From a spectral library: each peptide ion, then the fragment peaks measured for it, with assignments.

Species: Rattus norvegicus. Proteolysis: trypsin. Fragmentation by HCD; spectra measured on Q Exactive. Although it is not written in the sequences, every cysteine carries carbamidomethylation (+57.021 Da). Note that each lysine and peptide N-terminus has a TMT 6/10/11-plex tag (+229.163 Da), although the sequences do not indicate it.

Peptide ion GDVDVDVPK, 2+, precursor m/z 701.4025
[110.071,40]
[136.076,13]
[173.149,68]
[175.156,39]
[176.159,41]
[186.153,34]
[188.159,28]
[201.124,13]
[227.102,57]
[230.170,999] <whole tag>
[248.181,10]
[255.097,16]
[287.191,27] <b1+>
[313.242,13]
[315.201,11]
[315.259,169]
[330.269,16]
[343.254,549]
[376.275,509] <y1+>
[400.768,13]
[402.218,135] <b2+>
[428.343,66]
[447.312,28]
[456.338,338]
[472.239,30]
[473.296,19] <a3+>
[473.328,371] <y2+>
[501.286,26] <b3+>
[515.375,42]
[525.360,91]
[543.279,23]
[543.370,592]
[544.277,37]
[546.285,34]
[547.282,15]
[568.400,36]
[572.397,122] <y3+>
[584.395,12]
[586.369,11]
[586.412,234]
[596.396,234]
[614.407,902]
[616.313,146] <b4+>
[655.396,34]
[657.445,35]
[671.429,50]
[673.444,442]
[683.380,13]
[683.426,63]
[687.420,28] <y4+>
[715.378,35] <b5+>
[786.493,51] <y5+>
[830.409,328] <b6+>
[929.477,119] <b7+>
[1172.638,11]
[1243.657,13]
[1244.672,64]
Conf.: secure

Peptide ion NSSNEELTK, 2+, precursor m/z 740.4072
[110.071,17]
[136.062,10]
[147.183,14]
[147.293,28]
[155.126,17]
[156.123,14]
[173.149,134]
[175.156,16]
[176.160,38]
[186.153,94]
[188.159,53]
[230.161,11]
[230.170,999] <whole tag>
[238.825,14]
[247.197,45]
[248.181,11]
[273.212,11]
[316.218,90] <a1+>
[323.205,13]
[344.213,361] <b1+>
[373.136,11] <int NEE>
[376.276,382] <y1+>
[400.971,13]
[403.251,110] <a2+>
[431.245,169] <b2+>
[477.323,377] <y2+>
[490.283,56] <a3+>
[500.267,11] <b3-H2O+>
[518.277,138] <b3+>
[535.305,45]
[590.407,249] <y3+>
[604.326,36] <a4+>
[632.320,165] <b4+>
[633.305,27]
[663.347,17]
[701.439,31] <y4-H2O+>
[708.886,40]
[717.404,11]
[718.393,68]
[719.450,170] <y4+>
[722.889,40]
[725.400,44]
[731.401,211] <precursor-H2O++>
[731.894,379] <precursor-NH3++>
[733.368,79] <a5+>
[744.335,14] <b5-NH3+>
[761.363,216] <b5+>
[830.486,10] <y5-H2O+>
[848.493,90] <y5+>
[862.411,83] <a6+>
[873.380,39] <b6-NH3+>
[890.317,12]
[890.405,377] <b6+>
[945.511,13] <y6-NH3+>
[962.532,61] <y6+>
[975.491,66] <a7+>
[986.466,27] <b7-NH3+>
[1003.488,253] <b7+>
[1031.552,15] <y7-H2O+>
[1049.567,110] <y7+>
[1060.517,45]
[1076.543,17] <a8+>
[1086.525,33] <b8-H2O+>
[1087.511,26] <b8-NH3+>
[1104.537,144] <b8+>
[1118.589,10] <y8-H2O+>
[1122.546,73]
[1136.601,147] <y8+>
[1233.622,16]
[1250.642,167]
[1289.645,28]
[1294.661,17]
[1304.657,38]
[1305.656,46]
[1306.672,72]
[1307.668,170]
[1321.678,64]
[1322.679,246]
[1324.688,485]
[1325.686,651]
[1325.803,10]
[1325.852,11]
Conf.: secure

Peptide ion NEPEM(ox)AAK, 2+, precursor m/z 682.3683
[112.087,18]
[115.087,13]
[116.071,14]
[158.092,19]
[173.150,24]
[175.119,156]
[175.156,14]
[176.160,24]
[186.153,12]
[188.160,19]
[227.103,14]
[230.170,240] <whole tag>
[273.212,30]
[301.207,25]
[304.161,12]
[316.218,41] <a1+>
[344.213,110] <b1+>
[376.276,83] <y1+>
[401.305,11]
[445.261,113] <a2+>
[447.312,52] <y2+>
[473.256,226] <b2+>
[473.328,49]
[516.335,18]
[518.350,49] <y3+>
[530.328,14]
[533.267,19]
[573.356,10]
[581.298,12]
[595.298,19]
[596.281,12]
[601.386,59] <y4-CH4SO+>
[603.791,21]
[604.302,55]
[607.350,85]
[613.349,11]
[614.852,17]
[641.364,26]
[641.856,63]
[650.369,999] <precursor-CH4SO++>
[650.416,12]
[651.331,10]
[651.828,23]
[652.336,113]
[660.339,35]
[661.342,59]
[662.310,10]
[664.834,15]
[665.327,24]
[671.356,49] <a4+>
[673.351,34]
[673.839,384]
[674.856,38]
[685.368,14]
[699.350,41] <b4+>
[754.398,11]
[782.387,18] <b5-CH4SO+>
[791.352,14]
[814.412,17]
[827.482,211] <y6-CH4SO+>
[831.439,15]
[837.484,13]
[853.424,28] <b6-CH4SO+>
[891.478,34] <y6+>
[924.460,22] <b7-CH4SO+>
[931.430,10]
[938.516,16]
[942.472,30]
[956.524,25] <y7-CH4SO+>
[1043.513,11]
[1063.583,13]
[1070.567,27]
[1124.585,15]
[1127.594,14]
[1141.604,55]
[1142.604,109]
[1144.617,72]
[1145.617,83]
[1161.592,41]
[1172.548,12]
[1188.556,22]
[1189.576,49]
[1190.559,25]
[1205.595,15]
[1206.601,36]
Conf.: secure

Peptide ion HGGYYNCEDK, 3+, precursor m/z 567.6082
[102.055,40] <immonium E>
[104.408,39]
[106.786,35]
[110.072,238] <immonium H>
[114.647,33]
[133.043,135] <immonium C(cam)>
[136.076,999] <immonium Y>
[136.361,35]
[152.058,32]
[152.928,33]
[175.119,66]
[193.679,34]
[230.170,407] <whole tag>
[241.140,43] <b3++>
[299.139,33]
[308.674,292]
[322.670,53] <b4++>
[339.234,40] <a1+>
[367.228,80] <b1+>
[376.275,427] <y1+>
[381.689,33] <y4-H2O++>
[390.204,141]
[393.206,38]
[394.030,37]
[400.113,61]
[400.140,113]
[400.301,40]
[400.379,222]
[400.410,222]
[400.431,50]
[400.604,56]
[400.634,42]
[400.664,71]
[424.251,39] <b2+>
[481.271,328] <b3+>
[491.303,247] <y2+>
[523.687,35]
[530.777,74]
[594.487,37]
[602.334,44] <y3-H2O+>
[616.339,203] <a4+>
[620.344,251] <y3+>
[621.339,40]
[644.334,455] <b4+>
[697.823,36]
[760.864,37]
[779.405,49] <a5+>
[780.373,47] <y4+>
[807.398,42] <b5+>
[860.359,36]
[921.438,63] <b6+>
[979.532,72]
[1229.396,37]
[1433.782,37]
[1461.526,40]
Conf.: secure

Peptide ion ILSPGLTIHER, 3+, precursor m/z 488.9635
[110.072,999] <immonium H>
[112.087,70] <immonium R-NH3>
[120.081,58]
[155.081,91] <int PG>
[158.092,67] <y1-NH3+>
[171.814,50]
[172.087,60]
[173.150,57]
[175.119,622] <y1+>
[183.055,933]
[186.950,51]
[187.144,126]
[188.796,52]
[217.563,53]
[221.114,320] <y3++>
[221.918,54]
[230.170,699] <whole tag>
[238.312,103]
[238.323,50]
[267.109,97] <int HE>
[277.654,49] <y4++>
[304.161,106] <y2+>
[314.993,73]
[315.259,220] <a1+>
[318.946,248]
[337.215,92]
[343.254,630] <b1+>
[352.198,58] <int TIH>
[363.619,59]
[370.227,49]
[376.275,308]
[389.912,51]
[390.288,57]
[392.251,80]
[399.788,95]
[399.820,95]
[399.985,58]
[400.050,332]
[400.086,305]
[400.111,202]
[400.132,95]
[400.332,100]
[400.366,56]
[424.194,126] <y3-NH3+>
[441.220,529] <y3+>
[456.338,485] <b2+>
[513.334,242]
[525.321,60]
[525.360,350] <b3-H2O+>
[543.370,776] <b3+>
[554.305,453] <y4+>
[573.341,60]
[619.304,75]
[655.352,514] <y5+>
[669.444,67] <a5+>
[697.443,703] <b5+>
[768.432,89] <y6+>
[806.434,61]
[807.442,81] <y7-H2O+>
[810.528,109] <b6+>
[819.497,76]
[825.454,298] <y7+>
[906.397,64]
[911.573,78] <b7+>
[1147.208,58]
[1155.975,61]
[1209.065,56]
[1442.617,61]
[1492.957,62]
Conf.: secure